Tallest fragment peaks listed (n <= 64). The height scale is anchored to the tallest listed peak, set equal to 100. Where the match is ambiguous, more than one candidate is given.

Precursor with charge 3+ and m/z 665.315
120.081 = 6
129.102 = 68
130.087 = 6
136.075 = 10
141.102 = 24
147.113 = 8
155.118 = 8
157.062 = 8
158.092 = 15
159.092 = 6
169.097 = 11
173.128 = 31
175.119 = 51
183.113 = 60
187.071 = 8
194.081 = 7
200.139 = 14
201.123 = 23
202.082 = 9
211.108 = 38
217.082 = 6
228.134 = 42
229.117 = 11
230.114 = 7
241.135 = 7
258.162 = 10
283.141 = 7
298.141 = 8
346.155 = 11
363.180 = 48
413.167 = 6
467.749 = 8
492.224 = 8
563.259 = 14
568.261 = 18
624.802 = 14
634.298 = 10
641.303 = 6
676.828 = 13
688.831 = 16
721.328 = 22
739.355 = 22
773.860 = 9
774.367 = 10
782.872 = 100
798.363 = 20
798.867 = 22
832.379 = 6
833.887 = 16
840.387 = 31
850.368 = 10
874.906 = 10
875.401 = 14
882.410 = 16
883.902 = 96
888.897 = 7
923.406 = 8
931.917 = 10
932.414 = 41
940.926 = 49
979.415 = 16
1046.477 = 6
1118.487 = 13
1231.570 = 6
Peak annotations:
ion	m/z
y1	175.119
y3	363.180
y4	492.224
y5	563.259
y6	634.298
y7	721.328
y8	850.368
y9	979.415
y10++	568.261
y11++	624.802
y12++	688.831
y13++	739.355
y14++	782.872
y15++	840.387
y16++	883.902
y17++	940.926
b2	228.134
y1-NH3	158.092
y3-NH3	346.155
y10-NH3	1118.487
y11-NH3	1231.570
y14-H2O++	773.860
y14-NH3++	774.367
y17-H2O++	931.917
y17-NH3++	932.414
b2-NH3	211.108
b3-NH3	298.141
b4-NH3	413.167
a2	200.139
int. EG	187.071
int. NS	202.082
int. ES	217.082
int. TQ	230.114
Possible peptides:
1. LNSDSTQIREESAAEGMR (99%)
Intensity explained: 63%
Cleavages seen: 16 of 17
Neutral mass: 1992.923 Da
Order not shown by the fragments: G16-M17

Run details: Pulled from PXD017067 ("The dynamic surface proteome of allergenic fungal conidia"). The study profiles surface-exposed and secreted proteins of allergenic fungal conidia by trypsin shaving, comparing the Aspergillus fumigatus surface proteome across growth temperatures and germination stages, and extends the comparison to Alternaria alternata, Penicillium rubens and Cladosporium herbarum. Conditions of this sample: organism: Alternaria alternata; material: resting conidia. The proteins were cleaved with trypsin. Instrument = Q Exactive.